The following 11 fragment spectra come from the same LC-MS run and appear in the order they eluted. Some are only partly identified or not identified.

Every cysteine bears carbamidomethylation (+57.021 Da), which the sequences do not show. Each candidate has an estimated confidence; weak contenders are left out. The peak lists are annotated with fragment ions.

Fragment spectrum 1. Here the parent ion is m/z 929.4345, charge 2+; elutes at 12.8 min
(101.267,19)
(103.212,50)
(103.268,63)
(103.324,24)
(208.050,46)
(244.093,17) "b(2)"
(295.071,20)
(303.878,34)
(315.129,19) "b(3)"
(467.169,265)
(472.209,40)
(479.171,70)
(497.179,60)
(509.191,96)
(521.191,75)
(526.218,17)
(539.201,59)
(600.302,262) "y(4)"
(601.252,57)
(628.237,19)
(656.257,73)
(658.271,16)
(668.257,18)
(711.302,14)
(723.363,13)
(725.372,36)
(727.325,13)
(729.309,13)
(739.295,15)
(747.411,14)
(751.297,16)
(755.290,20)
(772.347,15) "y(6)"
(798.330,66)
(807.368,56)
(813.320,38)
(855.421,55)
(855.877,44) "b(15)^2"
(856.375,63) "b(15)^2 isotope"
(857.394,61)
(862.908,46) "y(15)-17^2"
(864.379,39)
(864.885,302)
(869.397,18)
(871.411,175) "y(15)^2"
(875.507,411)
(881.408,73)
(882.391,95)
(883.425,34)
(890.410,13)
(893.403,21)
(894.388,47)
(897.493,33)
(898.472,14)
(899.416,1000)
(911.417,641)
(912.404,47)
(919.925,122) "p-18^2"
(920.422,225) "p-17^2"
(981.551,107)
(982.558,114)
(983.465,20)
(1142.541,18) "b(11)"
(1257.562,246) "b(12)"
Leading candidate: DQAANLMANRGDHCRK as its M+1 isotope (prob. 55%)

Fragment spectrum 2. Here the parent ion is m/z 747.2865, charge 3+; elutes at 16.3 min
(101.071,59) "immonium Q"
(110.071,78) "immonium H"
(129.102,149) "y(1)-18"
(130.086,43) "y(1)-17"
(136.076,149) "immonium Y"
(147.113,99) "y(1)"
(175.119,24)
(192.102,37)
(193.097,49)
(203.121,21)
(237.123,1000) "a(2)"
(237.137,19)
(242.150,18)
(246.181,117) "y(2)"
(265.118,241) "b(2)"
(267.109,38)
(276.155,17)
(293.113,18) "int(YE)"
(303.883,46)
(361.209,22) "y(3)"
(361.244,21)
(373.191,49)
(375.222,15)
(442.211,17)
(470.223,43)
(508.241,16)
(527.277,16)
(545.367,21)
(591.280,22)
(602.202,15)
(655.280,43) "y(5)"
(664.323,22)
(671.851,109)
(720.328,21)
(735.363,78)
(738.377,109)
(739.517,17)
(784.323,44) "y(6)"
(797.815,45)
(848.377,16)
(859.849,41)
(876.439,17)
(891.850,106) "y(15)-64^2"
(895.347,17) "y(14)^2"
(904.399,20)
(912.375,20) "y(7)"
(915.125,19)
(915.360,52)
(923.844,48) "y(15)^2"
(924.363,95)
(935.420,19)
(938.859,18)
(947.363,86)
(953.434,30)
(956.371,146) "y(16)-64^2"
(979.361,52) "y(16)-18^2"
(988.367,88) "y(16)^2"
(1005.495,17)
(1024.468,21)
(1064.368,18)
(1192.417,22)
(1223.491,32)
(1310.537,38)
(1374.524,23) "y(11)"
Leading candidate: TYEGM(+15.99)MHSSCQQEMM(+31.99)DVK (prob. 40%) or TYEGM(+15.99)MHSSCQQEM(+31.99)MDVK (prob. 30%) or TYEGMM(+15.99)HSSCQQEM(+31.99)MDVK (prob. 20%)
Too few site-determining ions to place the modification firmly.
Protein: Acyl-protein thioesterase 1 (LYPLA1, O75608)

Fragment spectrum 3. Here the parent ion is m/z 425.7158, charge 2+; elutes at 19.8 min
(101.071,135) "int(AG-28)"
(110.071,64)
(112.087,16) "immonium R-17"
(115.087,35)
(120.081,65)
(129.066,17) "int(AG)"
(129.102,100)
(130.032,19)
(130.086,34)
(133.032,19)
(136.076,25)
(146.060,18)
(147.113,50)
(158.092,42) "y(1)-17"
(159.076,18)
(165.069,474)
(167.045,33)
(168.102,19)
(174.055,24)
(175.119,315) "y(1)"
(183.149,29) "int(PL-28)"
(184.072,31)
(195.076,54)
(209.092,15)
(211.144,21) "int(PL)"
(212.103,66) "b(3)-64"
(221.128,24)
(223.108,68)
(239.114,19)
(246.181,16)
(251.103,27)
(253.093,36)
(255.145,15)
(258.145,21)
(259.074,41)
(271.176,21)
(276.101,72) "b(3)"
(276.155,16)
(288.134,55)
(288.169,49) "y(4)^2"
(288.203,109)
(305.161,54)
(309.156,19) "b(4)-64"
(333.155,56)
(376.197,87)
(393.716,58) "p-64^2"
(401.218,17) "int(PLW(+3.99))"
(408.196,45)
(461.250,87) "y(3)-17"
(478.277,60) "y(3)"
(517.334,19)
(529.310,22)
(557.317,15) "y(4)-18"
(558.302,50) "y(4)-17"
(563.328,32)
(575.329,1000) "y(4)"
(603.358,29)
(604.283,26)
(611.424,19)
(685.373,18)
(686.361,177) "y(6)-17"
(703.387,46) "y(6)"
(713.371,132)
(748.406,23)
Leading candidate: M(+15.99)AGPLW(+3.99)R (prob. 75%) or M(+15.99)AGPW(+3.99)LR (prob. 10%)
Two adjacent residues could be the other way round.

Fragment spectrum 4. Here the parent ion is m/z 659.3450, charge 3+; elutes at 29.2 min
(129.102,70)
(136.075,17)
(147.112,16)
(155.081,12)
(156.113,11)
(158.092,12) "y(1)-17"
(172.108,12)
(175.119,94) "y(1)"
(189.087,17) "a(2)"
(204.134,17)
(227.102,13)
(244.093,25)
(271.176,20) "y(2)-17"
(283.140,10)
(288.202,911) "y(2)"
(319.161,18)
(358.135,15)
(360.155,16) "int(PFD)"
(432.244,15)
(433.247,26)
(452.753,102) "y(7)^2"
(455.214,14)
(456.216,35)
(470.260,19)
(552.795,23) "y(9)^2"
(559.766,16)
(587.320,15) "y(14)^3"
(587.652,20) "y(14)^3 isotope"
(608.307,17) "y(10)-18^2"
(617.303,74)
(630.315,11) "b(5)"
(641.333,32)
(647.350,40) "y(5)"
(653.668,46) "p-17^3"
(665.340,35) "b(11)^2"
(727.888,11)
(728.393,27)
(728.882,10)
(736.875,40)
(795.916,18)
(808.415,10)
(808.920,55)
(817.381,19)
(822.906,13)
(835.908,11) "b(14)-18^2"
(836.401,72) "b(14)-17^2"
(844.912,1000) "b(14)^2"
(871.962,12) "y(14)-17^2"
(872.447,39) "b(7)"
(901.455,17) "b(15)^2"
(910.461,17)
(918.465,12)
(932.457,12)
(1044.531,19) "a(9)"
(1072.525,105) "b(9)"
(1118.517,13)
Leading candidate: SEKERLEAQ(+0.98)TRPFDIR (prob. 90%)
Protein: Myosin-6 (MYH6, P13533)

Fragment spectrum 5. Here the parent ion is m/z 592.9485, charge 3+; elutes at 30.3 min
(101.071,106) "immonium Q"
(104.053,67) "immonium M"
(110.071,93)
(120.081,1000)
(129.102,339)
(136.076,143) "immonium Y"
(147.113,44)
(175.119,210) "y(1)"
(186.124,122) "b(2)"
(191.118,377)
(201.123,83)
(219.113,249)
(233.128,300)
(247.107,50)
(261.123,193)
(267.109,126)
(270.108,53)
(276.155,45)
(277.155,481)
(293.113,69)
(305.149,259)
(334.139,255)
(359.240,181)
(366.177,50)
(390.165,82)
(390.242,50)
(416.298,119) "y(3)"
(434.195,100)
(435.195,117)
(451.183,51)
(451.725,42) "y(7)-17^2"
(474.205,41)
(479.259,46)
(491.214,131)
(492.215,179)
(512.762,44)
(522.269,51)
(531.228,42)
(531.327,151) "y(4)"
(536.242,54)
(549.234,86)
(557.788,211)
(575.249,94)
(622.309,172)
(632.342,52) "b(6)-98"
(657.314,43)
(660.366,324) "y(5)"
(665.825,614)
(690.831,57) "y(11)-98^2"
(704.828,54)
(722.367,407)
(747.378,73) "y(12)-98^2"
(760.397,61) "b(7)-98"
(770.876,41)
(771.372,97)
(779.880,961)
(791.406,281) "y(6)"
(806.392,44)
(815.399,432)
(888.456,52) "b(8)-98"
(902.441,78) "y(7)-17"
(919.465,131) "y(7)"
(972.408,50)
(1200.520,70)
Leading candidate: GKLS(+79.97)YTQQMEDLKR (prob. 90%) or GKLSYT(+79.97)QQMEDLKR (prob. 5%)
Too few site-determining ions to place the modification firmly.
Protein: Myosin-6 (MYH6, P13533)

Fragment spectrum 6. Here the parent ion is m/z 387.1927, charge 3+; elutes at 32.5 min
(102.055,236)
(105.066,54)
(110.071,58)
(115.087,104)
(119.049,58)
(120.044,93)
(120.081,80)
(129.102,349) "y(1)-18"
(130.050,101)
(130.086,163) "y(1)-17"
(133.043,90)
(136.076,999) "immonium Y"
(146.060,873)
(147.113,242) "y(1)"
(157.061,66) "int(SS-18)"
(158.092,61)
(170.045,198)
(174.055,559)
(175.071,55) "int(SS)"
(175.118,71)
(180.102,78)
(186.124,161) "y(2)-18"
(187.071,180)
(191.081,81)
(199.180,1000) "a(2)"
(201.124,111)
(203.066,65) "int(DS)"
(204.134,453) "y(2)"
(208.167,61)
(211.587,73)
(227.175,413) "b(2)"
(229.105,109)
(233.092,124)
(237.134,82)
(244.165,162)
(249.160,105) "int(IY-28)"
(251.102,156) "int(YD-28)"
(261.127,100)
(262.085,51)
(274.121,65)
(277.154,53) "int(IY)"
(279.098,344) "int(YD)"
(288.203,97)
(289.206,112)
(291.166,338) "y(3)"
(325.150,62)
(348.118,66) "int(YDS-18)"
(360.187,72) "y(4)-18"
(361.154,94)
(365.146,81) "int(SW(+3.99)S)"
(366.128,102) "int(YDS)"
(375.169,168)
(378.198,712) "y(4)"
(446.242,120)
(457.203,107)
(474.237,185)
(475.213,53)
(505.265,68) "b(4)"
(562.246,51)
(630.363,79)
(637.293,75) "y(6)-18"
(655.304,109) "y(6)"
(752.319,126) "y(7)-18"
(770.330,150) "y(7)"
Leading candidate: LIYDSW(+3.99)SSGK (prob. 90%)
Protein: Ketimine reductase mu-crystallin (CRYM, Q14894)

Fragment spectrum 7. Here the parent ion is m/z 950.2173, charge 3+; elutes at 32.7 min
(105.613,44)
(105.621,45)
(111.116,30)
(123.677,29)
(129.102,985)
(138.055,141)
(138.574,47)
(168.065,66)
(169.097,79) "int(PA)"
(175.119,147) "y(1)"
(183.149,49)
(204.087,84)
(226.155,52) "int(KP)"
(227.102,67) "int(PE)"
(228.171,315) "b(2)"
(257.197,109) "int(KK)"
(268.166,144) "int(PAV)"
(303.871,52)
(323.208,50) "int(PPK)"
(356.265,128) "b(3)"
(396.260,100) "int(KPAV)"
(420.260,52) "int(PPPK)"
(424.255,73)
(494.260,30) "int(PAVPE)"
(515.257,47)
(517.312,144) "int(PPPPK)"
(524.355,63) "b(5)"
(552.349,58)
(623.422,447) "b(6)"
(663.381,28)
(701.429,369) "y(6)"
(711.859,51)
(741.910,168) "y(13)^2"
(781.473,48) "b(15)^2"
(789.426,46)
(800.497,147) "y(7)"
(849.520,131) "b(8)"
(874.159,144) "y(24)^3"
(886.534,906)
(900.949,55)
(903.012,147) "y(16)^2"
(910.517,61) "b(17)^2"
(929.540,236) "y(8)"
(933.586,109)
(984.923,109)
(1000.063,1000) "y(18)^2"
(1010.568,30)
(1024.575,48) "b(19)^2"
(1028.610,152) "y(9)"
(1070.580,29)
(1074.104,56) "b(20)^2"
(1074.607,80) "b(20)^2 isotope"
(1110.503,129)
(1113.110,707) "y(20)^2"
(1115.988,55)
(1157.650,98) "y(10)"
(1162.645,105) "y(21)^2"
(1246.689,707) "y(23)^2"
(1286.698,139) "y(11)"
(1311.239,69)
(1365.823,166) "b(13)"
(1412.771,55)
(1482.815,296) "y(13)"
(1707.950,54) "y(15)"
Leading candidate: VKKPAVPEPPPPKPVEEVEVPTVTKR as its M+1 isotope (prob. 99%)
Protein: Titin (TTN, Q8WZ42)

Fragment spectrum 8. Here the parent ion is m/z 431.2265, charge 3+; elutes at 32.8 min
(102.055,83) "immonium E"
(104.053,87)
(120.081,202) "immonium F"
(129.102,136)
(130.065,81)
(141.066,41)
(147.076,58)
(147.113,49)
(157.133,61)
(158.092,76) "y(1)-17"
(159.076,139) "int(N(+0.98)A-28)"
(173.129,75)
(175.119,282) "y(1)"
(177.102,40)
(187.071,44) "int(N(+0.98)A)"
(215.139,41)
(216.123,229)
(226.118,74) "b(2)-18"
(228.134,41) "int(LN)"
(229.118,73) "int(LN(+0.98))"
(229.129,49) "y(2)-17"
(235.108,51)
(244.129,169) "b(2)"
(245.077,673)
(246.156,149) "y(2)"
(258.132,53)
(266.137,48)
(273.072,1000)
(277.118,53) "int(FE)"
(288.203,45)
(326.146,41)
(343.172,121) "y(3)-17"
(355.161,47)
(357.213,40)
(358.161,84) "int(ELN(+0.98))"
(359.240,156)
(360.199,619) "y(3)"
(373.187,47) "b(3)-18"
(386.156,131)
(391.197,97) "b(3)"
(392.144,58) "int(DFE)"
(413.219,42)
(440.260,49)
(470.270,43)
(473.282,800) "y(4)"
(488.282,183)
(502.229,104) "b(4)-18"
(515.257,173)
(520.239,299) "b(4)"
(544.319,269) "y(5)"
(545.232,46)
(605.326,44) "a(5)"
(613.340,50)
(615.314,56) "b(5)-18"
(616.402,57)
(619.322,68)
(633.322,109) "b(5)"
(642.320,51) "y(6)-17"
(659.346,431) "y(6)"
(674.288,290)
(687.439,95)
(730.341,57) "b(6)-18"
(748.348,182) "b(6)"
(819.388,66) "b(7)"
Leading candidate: KDFELN(+0.98)ALNAR (prob. 99%)
Protein: Myosin-7 (MYH7, P12883)

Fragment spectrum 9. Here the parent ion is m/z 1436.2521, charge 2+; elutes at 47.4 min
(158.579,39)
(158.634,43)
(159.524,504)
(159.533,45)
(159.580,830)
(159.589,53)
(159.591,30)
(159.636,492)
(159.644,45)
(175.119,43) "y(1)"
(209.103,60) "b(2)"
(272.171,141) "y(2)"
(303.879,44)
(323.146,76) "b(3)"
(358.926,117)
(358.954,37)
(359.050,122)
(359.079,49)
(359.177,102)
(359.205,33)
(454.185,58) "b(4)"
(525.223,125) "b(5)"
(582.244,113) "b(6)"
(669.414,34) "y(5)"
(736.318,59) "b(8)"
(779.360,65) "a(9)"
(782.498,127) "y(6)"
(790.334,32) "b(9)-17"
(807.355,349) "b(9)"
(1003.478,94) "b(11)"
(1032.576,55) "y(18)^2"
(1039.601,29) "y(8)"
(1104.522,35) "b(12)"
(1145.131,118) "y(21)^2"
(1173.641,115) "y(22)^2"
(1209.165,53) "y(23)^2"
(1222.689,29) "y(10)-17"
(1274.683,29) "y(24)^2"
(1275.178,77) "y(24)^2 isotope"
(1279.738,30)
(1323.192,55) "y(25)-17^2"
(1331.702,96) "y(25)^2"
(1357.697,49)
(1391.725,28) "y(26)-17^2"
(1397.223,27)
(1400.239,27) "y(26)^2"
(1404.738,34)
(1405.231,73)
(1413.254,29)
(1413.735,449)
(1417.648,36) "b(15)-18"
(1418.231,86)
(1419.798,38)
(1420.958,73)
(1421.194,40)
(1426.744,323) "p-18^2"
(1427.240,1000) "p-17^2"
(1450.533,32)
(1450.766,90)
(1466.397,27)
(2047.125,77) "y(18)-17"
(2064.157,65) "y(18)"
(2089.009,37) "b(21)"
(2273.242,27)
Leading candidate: AHNMAGPGAPVTTTEPVTVQEILQRPR as its M+1 isotope (prob. 99%)
Protein: Myosin-binding protein C, cardiac-type (MYBPC3, Q14896)

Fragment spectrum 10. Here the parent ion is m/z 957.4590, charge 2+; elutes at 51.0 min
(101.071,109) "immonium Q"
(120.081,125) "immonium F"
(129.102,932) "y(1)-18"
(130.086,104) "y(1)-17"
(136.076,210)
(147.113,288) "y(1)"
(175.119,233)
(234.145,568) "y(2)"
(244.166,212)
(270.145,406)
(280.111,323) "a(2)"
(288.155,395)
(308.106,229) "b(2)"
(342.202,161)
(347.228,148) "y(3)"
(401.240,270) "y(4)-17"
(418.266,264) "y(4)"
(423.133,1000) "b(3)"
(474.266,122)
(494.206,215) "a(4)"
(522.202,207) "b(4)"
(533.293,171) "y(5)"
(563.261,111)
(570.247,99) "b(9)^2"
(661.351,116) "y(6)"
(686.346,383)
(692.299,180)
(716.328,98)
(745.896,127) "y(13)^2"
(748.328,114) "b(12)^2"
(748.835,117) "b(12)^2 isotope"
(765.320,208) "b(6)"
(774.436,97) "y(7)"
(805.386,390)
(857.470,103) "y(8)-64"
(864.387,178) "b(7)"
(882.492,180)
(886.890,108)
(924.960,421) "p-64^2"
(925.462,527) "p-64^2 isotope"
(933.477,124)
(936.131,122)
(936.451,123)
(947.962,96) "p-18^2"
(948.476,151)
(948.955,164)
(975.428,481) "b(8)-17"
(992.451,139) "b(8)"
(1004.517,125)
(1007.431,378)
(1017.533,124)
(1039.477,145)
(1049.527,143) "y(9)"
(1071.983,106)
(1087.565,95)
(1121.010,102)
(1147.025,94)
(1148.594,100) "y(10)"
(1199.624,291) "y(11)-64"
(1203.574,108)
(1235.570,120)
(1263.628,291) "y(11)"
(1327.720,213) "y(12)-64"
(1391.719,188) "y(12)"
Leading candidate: CFDVKDVQM(+15.99)LQDAISK as its M+1 isotope (prob. 99%)
Protein: Hsp90 co-chaperone Cdc37 (CDC37, Q16543)

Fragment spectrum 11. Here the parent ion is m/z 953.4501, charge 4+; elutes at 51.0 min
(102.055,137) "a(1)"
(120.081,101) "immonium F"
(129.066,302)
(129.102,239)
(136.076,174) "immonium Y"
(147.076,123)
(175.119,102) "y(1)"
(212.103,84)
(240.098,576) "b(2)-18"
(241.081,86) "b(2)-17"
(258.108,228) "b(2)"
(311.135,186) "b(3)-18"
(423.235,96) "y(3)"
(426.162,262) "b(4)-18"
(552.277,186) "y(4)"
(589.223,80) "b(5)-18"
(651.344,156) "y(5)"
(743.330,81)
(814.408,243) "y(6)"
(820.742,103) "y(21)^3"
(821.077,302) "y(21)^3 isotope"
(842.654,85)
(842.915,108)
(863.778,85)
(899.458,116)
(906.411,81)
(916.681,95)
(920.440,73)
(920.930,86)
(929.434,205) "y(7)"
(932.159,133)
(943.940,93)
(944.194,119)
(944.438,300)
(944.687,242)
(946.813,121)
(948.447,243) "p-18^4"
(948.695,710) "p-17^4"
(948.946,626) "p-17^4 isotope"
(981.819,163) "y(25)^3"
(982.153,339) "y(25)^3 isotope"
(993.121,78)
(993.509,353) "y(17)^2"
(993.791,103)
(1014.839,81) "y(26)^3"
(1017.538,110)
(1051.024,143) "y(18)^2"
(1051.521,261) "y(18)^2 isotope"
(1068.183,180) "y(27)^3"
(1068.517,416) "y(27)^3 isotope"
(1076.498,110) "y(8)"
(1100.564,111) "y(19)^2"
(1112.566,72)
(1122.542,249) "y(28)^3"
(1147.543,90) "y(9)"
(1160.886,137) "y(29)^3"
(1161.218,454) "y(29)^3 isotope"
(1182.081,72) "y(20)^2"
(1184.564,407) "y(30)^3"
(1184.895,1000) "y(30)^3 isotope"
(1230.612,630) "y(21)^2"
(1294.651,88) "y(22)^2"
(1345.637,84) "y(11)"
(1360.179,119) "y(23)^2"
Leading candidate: EQADYCVSHMKPYVDGKGRELPTAFDYVEFTR as its M+2 isotope (prob. 99%)
Protein: Spectrin alpha chain, non-erythrocytic 1 (SPTAN1, Q13813)

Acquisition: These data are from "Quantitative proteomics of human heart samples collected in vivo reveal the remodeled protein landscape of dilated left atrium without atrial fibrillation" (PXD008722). The sample comes from Homo sapiens. Protein digestion was performed with trypsin. Mass spectrometer: Q Exactive. Fragmentation method: HCD.